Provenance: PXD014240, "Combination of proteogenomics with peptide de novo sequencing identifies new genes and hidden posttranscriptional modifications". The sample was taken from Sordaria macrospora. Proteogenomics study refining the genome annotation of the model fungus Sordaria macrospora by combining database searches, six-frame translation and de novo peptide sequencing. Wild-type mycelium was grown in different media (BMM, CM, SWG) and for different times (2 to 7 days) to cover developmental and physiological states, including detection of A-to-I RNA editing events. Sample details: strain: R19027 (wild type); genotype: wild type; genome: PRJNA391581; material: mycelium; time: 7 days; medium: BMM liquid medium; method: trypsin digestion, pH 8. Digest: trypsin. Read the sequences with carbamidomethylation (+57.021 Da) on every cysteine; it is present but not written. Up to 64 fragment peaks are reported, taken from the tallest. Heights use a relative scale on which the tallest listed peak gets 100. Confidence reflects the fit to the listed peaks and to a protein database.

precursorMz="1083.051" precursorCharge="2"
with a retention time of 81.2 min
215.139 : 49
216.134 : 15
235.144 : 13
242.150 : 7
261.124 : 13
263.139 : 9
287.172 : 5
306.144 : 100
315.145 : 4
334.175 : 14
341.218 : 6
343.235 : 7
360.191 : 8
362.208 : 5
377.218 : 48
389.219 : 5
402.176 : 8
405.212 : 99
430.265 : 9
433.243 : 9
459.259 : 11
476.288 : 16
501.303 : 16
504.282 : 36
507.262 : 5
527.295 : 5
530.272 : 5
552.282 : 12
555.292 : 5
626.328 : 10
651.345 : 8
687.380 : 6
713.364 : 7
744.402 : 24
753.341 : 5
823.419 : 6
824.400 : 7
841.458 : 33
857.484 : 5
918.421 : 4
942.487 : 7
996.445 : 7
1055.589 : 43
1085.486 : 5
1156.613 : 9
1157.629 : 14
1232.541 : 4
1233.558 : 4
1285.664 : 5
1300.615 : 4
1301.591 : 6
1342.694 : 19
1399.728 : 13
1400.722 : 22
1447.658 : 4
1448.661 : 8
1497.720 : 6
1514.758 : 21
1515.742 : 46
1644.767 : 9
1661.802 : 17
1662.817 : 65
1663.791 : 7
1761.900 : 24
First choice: AAYVVFN[+0.9840]GGETPTLGWASKPV - probable, 95%
Elemental formula: C101H149N23O30
Source protein: Putative aspartyl protease (etp, Q870M3)
Protein positions: 429-449
Residues whose order the peaks leave open: A1-Y3, E10-T11, P12-T13, P20-V21
Assignments: y2 at 215.14, SK internal at 216.13, YV-CO internal at 235.14, YV internal at 263.14, ASK internal at 287.17, b3 at 306.14, GWA internal at 315.15, AYV internal at 334.18, y3 at 343.24, YVV internal at 362.21, a4 at 377.22, GWAS internal at 402.18, b4 at 405.21, y4 at 430.27, AYVV internal at 433.24, a5 at 476.29, y5 at 501.30, b5 at 504.28, PTLGW internal at 555.29, PTLGWA internal at 626.33, b6 at 651.35, y6 at 687.38, y7 at 744.40, y8 at 857.48, y10 at 1055.59, y12 at 1285.66, y13 at 1342.69, y14 at 1399.73, y14 isotope at 1400.72, y15-NH3 at 1497.72, y15 at 1514.76, y16-NH3 at 1644.77, y16 at 1661.80